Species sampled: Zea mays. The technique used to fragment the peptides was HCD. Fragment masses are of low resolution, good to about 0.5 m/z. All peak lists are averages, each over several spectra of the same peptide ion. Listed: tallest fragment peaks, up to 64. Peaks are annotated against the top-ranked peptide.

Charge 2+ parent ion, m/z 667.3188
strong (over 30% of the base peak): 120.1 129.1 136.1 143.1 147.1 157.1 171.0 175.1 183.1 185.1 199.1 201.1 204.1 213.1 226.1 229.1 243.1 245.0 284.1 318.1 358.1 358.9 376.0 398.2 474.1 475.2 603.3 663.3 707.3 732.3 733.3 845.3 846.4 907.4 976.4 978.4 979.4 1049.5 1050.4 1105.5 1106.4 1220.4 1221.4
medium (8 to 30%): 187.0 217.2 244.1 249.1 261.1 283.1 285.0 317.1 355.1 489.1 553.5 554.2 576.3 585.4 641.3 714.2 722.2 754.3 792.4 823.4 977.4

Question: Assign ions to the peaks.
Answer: y1 147.1; a2 201.1; b2 229.1; y2-H2O 243.1; y2 261.1; y3 318.1; b3 358.1; b3 iso1 358.9; y5 474.1; b4 489.1; y10++ 553.5; y6 603.3; y7-H2O 714.2; y7 732.3; y7 iso1 733.3; y8 845.3; y8 iso1 846.4; y9 976.4; y9 iso1 977.4; y10 1105.5; y11 1220.4; y11 iso1 1221.4

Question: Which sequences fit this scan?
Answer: IDEMLEEGVGNK
Confidence in the match: 99%
Competing matches: none found

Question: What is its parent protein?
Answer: GTPase ERA1, chloroplastic (ERA1, K7UTH7), residues 215 to 226.

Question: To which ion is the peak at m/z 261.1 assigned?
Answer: The ion at m/z 261.1 is y2, corresponding to the last 2 residues (NK), charge 1+.

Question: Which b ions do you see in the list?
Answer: b2, b3 and b4.